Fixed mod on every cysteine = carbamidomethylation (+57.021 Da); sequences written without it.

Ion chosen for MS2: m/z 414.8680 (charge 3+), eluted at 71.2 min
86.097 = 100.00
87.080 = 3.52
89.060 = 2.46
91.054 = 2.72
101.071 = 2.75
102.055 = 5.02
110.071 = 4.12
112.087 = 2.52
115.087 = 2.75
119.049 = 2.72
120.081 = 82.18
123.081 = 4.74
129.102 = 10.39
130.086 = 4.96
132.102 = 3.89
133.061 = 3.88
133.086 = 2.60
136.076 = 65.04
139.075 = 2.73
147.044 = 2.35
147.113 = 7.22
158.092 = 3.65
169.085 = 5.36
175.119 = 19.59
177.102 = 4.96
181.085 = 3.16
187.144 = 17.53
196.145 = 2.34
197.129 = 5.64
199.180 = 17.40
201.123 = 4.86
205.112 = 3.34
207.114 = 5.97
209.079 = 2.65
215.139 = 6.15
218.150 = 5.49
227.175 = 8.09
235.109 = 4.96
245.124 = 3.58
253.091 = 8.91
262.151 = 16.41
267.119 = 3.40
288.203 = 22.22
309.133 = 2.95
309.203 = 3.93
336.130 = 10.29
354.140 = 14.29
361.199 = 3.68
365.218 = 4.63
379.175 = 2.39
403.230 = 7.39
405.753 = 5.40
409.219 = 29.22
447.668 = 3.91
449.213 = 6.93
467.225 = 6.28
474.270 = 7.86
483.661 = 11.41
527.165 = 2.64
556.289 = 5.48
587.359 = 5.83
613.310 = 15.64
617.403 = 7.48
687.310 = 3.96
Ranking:
1. DHTIYGFFSR | near certain
Molecular formula: C58H79N15O16
Theoretical neutral mass: 1241.5829 Da
Mass error: -0.6 ppm
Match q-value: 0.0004
Taxon: Giardia intestinalis
Precursor neutral mass: 1241.582 Da
Order taken from the database: D1-H2
Fragment assignments: 86.097 = immonium L/I, 110.071 = immonium H, 112.087 = immonium R-17, 120.081 = immonium F, 136.076 = immonium Y, 158.092 = y1-17, 175.119 = y1, 187.144 = internal TI-28, 197.129 = internal TI-18, 205.112 = y3^2+, 207.114 = internal FS-28, 215.139 = internal TI, 235.109 = internal FS, 245.124 = y2-17, 253.091 = b2, 262.151 = y2, 336.130 = b3-18, 354.140 = b3, 409.219 = y3, 449.213 = b4-18, 467.225 = b4, 556.289 = y4, 613.310 = y5, 687.310 = b6

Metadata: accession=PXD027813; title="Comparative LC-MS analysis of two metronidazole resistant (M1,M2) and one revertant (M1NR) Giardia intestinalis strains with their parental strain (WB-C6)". Sample from Giardia lamblia ATCC 50803. Conditions of this sample: material: trophozoite cells; medium: TYI-S-33; strain: WB-C6; genotype: parental, metronidazole sensitive. enzyme=trypsin. Mass spectrometer: Q Exactive Plus. Fragmentation method: HCD.